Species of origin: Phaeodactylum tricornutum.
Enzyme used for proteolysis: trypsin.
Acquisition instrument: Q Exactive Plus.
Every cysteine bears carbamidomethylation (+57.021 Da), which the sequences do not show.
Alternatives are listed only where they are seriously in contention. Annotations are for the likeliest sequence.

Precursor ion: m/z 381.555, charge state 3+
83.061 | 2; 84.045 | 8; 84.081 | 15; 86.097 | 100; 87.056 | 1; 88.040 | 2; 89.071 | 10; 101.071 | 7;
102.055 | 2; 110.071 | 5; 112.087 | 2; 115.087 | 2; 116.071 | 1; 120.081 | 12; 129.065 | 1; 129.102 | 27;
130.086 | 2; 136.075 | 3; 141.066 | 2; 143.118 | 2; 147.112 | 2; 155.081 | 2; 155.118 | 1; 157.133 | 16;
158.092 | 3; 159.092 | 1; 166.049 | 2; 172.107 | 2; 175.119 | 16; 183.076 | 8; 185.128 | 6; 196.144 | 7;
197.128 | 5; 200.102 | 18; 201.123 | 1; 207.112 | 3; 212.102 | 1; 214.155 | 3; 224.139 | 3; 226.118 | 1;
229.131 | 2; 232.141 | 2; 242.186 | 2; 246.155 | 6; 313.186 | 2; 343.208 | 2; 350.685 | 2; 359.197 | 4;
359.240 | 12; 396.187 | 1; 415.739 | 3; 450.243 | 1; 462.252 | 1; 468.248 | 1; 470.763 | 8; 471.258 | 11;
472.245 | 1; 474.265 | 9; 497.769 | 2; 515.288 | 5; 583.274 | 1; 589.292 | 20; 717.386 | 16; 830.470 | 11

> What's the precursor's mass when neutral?
1141.643 Da, obtained as 3 × (m/z − 1.00728).

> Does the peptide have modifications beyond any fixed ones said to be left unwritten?
None to report.

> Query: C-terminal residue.
R, arginine.

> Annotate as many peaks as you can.
84.045,imm(Q-NH3)
84.081,imm(K-NH3)
86.097,imm(L/I)
88.040,imm(D)
101.071,imm(Q)
112.087,imm(R-NH3)
157.133,a2
158.092,y1-NH3
172.107,AQ-CO internal
175.119,y1
185.128,b2
200.102,AQ internal
229.131,y2-NH3
242.186,LK internal
246.155,y2
313.186,b3
350.685,y6-NH3²⁺
359.197,y6²⁺
359.240,y3
415.739,y7²⁺
470.763,y8-H2O²⁺
471.258,y8-NH3²⁺
474.265,y4
515.288,y9²⁺
589.292,y5
717.386,y6
830.470,y7

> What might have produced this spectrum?
#1 LAQLKDDLAR, probability 99%